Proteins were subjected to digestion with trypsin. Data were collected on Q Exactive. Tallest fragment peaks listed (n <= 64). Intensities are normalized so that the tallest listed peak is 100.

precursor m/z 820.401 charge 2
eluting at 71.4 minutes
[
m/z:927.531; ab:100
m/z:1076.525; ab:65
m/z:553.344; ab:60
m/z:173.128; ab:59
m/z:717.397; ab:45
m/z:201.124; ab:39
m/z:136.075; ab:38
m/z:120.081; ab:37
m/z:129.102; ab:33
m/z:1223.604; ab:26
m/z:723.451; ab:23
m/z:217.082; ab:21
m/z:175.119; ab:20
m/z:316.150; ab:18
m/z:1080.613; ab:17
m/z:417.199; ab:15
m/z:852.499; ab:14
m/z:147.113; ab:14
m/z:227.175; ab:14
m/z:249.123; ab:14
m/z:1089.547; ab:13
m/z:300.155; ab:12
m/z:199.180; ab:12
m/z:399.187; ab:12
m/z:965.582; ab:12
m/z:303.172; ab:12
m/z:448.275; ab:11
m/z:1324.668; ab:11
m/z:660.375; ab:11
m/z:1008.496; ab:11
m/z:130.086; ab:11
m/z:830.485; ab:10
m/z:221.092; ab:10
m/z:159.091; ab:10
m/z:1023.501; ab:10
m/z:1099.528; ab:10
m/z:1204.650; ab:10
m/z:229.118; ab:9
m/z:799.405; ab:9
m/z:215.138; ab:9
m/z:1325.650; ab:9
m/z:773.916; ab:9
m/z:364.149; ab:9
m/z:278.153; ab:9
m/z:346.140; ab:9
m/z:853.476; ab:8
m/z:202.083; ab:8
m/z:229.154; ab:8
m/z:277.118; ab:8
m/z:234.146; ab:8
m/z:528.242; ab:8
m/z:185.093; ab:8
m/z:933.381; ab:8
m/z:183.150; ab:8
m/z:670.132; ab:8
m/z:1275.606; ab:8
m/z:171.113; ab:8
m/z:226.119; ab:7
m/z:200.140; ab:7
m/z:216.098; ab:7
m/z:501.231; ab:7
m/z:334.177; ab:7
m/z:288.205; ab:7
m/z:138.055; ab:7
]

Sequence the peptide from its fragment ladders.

From precursor m/z 820.401 and charge 2+, the neutral mass comes to 1638.787 Da.

y-ion ladder, read starting at the C-terminus, from H2O plus a proton (19.018):
y1 147.113: +128.095 = K
y2 278.153: +131.040 = M
y(n) 660.375: +382.222 = a stretch of undetermined residues
y(n) 717.397: +57.022 = G
y(n) 830.485: +113.088 = L/I
y(n) 927.531: +97.046 = P
y(n) 1076.525: +148.994 = C(+45.99)
y(n) 1223.604: +147.079 = F
y(n) 1324.668: +101.064 = T
Mass difference, last y ion to MH+: 315.13 = a gap that could be E + W

b series, read from the N-terminus, starting from a proton (1.007):
b2 201.124: +200.117 = a gap that could be L/I + S, or T + V
b3 316.150: +115.026 = D
b4 417.199: +101.049 = T

What the steps support is (200.117 Da)DTFC[Methylthio]PLG(382.222 Da)MK; they leave the rest open. Read L as L or I.

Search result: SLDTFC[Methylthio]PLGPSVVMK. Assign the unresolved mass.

SL accounts for the 200.117 gap (calc. 200.116).
PSVV accounts for the 382.222 gap (calc. 382.222).
Its calculated mass is 1638.782 Da, and the precursor gives 1638.787.

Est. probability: 0.99
Labelled peaks: [(120.081, "imm F"), (129.102, "y1-H2O"), (130.086, "y1-NH3"), (147.113, "y1"), (171.113, "internal LG"), (173.128, "a2"), (185.093, "internal PS"), (201.124, "b2"), (217.082, "internal DT"), (229.118, "internal LD"), (249.123, "internal TF"), (278.153, "y2"), (316.150, "b3"), (346.140, "internal DTF-H2O"), (364.149, "internal DTF"), (399.187, "b4-H2O"), (417.199, "b4"), (660.375, "y6"), (717.397, "y7"), (830.485, "y8"), (927.531, "y9"), (1076.525, "y10"), (1223.604, "y11"), (1324.668, "y12")]